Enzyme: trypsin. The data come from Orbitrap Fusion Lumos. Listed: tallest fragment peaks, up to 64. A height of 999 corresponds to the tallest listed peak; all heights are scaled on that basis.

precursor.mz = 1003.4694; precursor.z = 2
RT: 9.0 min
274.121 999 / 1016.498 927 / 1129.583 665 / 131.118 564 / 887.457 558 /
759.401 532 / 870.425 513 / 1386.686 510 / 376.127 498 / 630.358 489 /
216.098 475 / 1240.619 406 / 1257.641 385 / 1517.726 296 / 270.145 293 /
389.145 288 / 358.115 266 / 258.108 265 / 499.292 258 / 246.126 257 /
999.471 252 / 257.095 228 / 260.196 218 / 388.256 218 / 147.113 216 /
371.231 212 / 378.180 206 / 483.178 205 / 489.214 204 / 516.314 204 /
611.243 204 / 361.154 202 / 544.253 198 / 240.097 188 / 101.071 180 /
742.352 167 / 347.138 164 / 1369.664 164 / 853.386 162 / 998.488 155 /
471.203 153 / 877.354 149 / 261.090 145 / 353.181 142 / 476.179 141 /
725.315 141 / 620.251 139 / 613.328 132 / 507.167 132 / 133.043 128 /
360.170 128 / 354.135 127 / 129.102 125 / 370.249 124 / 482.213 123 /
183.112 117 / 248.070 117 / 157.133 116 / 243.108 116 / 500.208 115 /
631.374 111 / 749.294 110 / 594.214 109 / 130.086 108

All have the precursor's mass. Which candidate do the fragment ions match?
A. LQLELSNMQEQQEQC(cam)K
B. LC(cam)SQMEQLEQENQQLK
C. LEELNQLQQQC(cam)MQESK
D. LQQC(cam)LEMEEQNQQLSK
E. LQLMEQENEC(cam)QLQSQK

The answer is B, LC(cam)SQMEQLEQENQQLK. b and y ion matches: 1 for A, 18 for B, 1 for C, 1 for D and 1 for E.

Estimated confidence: 99%
Fragment assignments:
147.113: y1
260.196: y2
388.256: y3
516.314: y4
630.358: y5
759.401: y6
887.457: y7
1016.498: y8
1129.583: y9
1257.641: y10
1386.686: y11
1517.726: y12
274.121: b2
361.154: b3
489.214: b4
620.251: b5
749.294: b6
877.354: b7
129.102: y1-H2O
130.086: y1-NH3
371.231: y3-NH3
499.292: y4-NH3
613.328: y5-NH3
870.425: y7-NH3
998.488: y8-H2O
999.471: y8-NH3
1240.619: y10-NH3
1369.664: y11-NH3
471.203: b4-H2O
246.126: a2
216.098: int(SQ)
240.097: int(EQ-H2O)
243.108: int(NQ)
248.070: int(C(cam)S)
258.108: int(EQ)
261.090: int(ME)
347.138: int(SQM)
358.115: int(C(cam)SQ-H2O)
376.127: int(C(cam)SQ)
476.179: int(SQME)
500.208: int(QENQ)
507.167: int(C(cam)SQM)
101.071: imm(Q)
133.043: imm(C(cam))